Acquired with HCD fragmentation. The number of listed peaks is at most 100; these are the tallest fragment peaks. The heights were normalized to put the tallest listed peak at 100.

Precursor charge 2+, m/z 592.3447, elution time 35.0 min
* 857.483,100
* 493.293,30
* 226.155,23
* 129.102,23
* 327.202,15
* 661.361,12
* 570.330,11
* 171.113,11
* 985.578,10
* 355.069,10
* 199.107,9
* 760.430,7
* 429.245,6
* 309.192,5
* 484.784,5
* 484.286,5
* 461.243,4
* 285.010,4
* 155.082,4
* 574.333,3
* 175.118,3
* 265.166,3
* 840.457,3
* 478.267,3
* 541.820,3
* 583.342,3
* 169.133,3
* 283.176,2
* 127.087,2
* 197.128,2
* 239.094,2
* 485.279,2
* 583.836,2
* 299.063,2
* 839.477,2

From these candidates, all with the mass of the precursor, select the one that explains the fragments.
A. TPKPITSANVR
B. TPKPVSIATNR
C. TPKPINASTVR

Choose B, TPKPVSIATNR.

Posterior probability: 99%
Explained peaks: 169.133 internal PV-CO; 171.113 a_2; 175.118 y_1; 197.128 internal PV; 199.107 b_2; 226.155 internal PK; 309.192 b_3-H2O; 327.202 b_3; 429.245 y_8²⁺; 461.243 y_4; 484.286 y_9-H2O²⁺; 484.784 y_9-NH3²⁺; 493.293 y_9²⁺; 541.820 y_10²⁺; 574.333 y_5; 583.342 p-H2O²⁺; 661.361 y_6; 760.430 y_7; 839.477 y_8-H2O; 840.457 y_8-NH3; 857.483 y_8; 985.578 y_9